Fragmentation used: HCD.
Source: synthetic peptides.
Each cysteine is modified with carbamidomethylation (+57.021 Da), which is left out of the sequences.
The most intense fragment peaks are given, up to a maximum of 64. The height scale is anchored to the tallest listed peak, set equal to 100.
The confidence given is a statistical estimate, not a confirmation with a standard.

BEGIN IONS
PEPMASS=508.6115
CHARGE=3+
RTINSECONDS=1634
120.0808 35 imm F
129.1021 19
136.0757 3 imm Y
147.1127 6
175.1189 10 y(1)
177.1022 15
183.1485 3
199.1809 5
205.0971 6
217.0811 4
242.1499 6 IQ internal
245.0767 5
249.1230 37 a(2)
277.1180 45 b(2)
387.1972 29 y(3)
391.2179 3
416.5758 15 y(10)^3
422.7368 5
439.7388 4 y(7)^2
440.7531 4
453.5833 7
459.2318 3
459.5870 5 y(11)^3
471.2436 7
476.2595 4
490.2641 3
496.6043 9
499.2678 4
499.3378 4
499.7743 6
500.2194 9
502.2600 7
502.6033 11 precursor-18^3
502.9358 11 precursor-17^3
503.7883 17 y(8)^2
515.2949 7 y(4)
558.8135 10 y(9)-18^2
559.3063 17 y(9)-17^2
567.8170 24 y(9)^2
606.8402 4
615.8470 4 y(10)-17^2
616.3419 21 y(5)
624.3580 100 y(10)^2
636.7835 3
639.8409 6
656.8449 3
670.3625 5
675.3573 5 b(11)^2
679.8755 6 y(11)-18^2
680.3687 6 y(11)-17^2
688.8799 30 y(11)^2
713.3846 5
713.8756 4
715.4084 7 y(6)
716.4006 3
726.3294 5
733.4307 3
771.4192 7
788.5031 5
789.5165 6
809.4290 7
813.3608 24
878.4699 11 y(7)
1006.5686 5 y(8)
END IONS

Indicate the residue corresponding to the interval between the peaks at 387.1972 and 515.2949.
Gap of 128.0977 observed, consistent with residue mass 128.0950 for lysine (K).

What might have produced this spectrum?
FEIQKYVTKPDR
Match confidence: confident